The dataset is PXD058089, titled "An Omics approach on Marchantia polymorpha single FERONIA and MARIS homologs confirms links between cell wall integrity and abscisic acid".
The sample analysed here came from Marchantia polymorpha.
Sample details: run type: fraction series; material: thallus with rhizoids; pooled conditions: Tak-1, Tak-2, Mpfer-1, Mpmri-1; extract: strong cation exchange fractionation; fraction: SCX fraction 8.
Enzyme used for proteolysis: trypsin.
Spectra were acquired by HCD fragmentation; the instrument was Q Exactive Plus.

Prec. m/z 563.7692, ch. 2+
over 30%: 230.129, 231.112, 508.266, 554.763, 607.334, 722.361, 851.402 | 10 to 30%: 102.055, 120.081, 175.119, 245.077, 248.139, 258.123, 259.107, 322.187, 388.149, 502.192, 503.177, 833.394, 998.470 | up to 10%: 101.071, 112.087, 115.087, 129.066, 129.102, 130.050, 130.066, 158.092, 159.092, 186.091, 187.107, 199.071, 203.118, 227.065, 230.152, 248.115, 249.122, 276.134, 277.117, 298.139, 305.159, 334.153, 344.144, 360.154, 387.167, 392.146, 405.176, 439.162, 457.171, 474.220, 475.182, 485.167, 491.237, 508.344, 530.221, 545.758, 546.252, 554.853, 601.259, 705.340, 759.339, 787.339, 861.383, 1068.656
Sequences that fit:
  QFEDVWFR (prob. 0.99)
Modified residues: none
Formula: C54H71N13O14
Theoretical neutral mass: 1125.5243 Da
Matched intensity: 81%
Bonds covered: 7 of 7
From protein: valine--tRNA ligase (AXG93_1390s1080, A0A176W9S8)
Species: Marchantia polymorpha
Measured neutral mass: 1125.524 Da
Residues whose order the peaks leave open: none
Matched peaks:
y1: 175.119
y2: 322.187
y3: 508.266
y4: 607.334
y5: 722.361
y6: 851.402
y7: 998.470
b2: 276.134
b3: 405.176
y1-NH3: 158.092
y2-NH3: 305.159
y3-NH3: 491.237
y5-NH3: 705.340
y6-H2O: 833.394
b2-H2O: 258.123
b2-NH3: 259.107
b3-H2O: 387.167
b3-NH3: 388.149
b4-H2O: 502.192
b4-NH3: 503.177
b5-H2O: 601.259
b6-H2O: 787.339
a1: 101.071
a2: 248.139
parent-H2O(2+): 554.763
int(ED-H2O): 227.065
int(ED): 245.077
int(FE-CO): 249.122
int(FE): 277.117
int(WF): 334.153
int(EDV): 344.144
int(FED): 392.146
int(EDVW): 530.221
imm E: 102.055
imm R-NH3: 112.087
imm F: 120.081
imm W: 159.092